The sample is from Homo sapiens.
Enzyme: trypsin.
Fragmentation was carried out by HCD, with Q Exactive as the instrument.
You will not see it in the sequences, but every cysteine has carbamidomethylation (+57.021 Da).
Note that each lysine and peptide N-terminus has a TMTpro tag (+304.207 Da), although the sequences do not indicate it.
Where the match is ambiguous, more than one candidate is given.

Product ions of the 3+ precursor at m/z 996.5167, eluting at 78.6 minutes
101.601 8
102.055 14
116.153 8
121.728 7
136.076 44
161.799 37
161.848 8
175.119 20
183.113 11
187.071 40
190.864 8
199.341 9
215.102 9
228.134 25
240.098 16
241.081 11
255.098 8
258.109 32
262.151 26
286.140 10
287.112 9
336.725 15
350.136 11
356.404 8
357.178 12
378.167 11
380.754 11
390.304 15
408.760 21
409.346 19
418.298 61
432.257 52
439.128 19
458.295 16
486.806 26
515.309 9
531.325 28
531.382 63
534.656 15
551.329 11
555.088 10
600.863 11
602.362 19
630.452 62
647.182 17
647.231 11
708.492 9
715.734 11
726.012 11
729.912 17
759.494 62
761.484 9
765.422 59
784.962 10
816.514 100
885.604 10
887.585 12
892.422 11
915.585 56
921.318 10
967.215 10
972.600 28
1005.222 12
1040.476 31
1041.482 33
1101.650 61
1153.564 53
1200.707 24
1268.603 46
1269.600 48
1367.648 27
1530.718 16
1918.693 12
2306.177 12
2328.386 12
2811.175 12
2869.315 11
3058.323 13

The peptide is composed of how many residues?
Residue count: 24.

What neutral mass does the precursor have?
The calculation (m/z − 1.00728) × 3 returns 2986.528 Da.

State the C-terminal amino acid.
Arginine [R].

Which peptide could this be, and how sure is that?
ILVEGVGEVQEYVDICDYAVGLSR [0.99]

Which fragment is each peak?
- b5, 816.514
- b2, 531.382
- b3, 630.452
- b4, 759.494
- b1, 418.298
- b8, 1101.650
- y7, 765.422
- b6, 915.585
- y10, 1153.564
- y4, 432.257
- y11 isotope, 1269.600
- y11, 1268.603
- imm. Y, 136.076
- int. EG, 187.071
- y9 isotope, 1041.482
- int. QE, 258.109
- y9, 1040.476
- b7, 972.600
- y5, 531.325
- y12, 1367.648
- y2, 262.151
- int. VQ, 228.134
- b9, 1200.707
- y1, 175.119
- int. CDY, 439.128
- y6, 602.362
- y13, 1530.718
- int. QE-H2O, 240.098
- a1, 390.304
- imm. E, 102.055
- a6, 887.585
- int. EVQ, 357.178
- int. DYA, 350.136
- int. YVD, 378.167
- int. VEG, 286.140
- int. VD, 215.102

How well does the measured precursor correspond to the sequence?
With a calculated m/z of 996.5167, the error comes to 0.0 ppm.

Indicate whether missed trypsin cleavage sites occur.
Zero missed sites.